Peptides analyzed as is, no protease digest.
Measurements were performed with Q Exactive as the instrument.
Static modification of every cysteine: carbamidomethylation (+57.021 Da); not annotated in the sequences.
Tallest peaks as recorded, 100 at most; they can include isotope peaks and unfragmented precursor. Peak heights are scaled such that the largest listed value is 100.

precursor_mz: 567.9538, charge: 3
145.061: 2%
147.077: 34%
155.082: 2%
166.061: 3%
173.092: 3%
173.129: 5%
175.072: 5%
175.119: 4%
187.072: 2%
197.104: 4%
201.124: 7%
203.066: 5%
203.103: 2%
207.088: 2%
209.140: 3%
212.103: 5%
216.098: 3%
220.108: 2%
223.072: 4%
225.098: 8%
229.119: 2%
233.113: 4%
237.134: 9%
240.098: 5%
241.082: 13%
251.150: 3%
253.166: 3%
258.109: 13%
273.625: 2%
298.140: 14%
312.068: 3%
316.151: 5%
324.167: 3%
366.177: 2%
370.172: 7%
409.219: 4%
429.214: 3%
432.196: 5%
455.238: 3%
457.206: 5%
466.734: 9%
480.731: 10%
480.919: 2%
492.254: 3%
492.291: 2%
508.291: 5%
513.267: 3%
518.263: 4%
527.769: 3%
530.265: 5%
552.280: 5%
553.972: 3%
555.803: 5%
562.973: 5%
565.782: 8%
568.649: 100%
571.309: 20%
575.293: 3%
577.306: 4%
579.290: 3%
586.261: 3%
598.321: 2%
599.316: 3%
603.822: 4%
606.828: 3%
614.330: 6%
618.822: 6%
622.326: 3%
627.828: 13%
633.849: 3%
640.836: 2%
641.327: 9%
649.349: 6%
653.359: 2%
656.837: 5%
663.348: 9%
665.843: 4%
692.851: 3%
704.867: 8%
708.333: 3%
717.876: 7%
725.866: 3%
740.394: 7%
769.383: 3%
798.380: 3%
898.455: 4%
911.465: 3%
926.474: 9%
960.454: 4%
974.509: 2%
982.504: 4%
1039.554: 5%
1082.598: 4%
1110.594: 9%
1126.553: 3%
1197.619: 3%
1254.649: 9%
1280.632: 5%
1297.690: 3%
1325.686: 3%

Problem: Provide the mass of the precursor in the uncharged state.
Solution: Evaluating 3 × (m/z − 1.00728) gives 1700.840 Da.

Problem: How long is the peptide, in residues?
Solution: It has 15 residues.

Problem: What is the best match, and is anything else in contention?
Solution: KSIYRYDLASGATEQ (prob. 99%)

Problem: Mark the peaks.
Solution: y(1) +Q = 147.077, b(7) = 926.474, b(8) +L = 1039.554, b(9) +A = 1110.594, b(9) 2+ = 555.803, b(10) +S = 1197.619, b(10) 2+ = 599.316, b(11) +G = 1254.649, b(11) 2+ = 627.828, b(12) +A = 1325.686, b(12) 2+ = 663.348, y(2)-H2O = 258.109, b(11)-H2O 2+ = 618.822, b(13)-H2O 2+ = 704.867, b(14)-H2O 2+ = 769.383, a(9) = 1082.598, a(12) = 1297.690, internal ASG = 216.098

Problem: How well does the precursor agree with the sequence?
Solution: Theoretical m/z = 567.9529, thus error = +1.5 ppm.